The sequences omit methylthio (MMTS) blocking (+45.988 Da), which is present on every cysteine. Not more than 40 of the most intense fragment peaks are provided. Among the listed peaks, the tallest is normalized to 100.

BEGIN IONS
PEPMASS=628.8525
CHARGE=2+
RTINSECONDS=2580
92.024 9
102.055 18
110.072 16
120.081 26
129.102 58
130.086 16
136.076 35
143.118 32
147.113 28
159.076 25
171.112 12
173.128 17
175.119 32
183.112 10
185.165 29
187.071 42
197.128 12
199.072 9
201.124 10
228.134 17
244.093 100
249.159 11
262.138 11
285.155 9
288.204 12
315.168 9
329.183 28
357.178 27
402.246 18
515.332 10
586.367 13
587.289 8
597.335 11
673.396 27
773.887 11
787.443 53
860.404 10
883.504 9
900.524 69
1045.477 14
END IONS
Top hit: DAGILNSAIVQR (secure, 99%)
Theoretical neutral mass: 1255.6884 Da
Mass error: +1.6 ppm
Intensity explained: 57%
Organism: Diaphorina citri
Observed mass: 1255.690 Da
Assigned peaks: 175.12 -> y1 | 402.25 -> y3 | 515.33 -> y4 | 586.37 -> y5 | 673.40 -> y6 | 787.44 -> y7 | 900.52 -> y8 | 187.07 -> b2 | 244.09 -> b3 | 357.18 -> b4 | 883.50 -> y8-NH3 | 159.08 -> a2 | 329.18 -> a4 | 143.12 -> GI-CO internal | 171.11 -> GI internal | 228.13 -> LN internal | 315.17 -> LNS internal

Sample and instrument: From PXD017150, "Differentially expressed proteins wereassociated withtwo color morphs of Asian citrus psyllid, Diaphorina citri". The biological source of the sample is Diaphorina citri. For digestion, trypsin was used. Instrument: Q Exactive.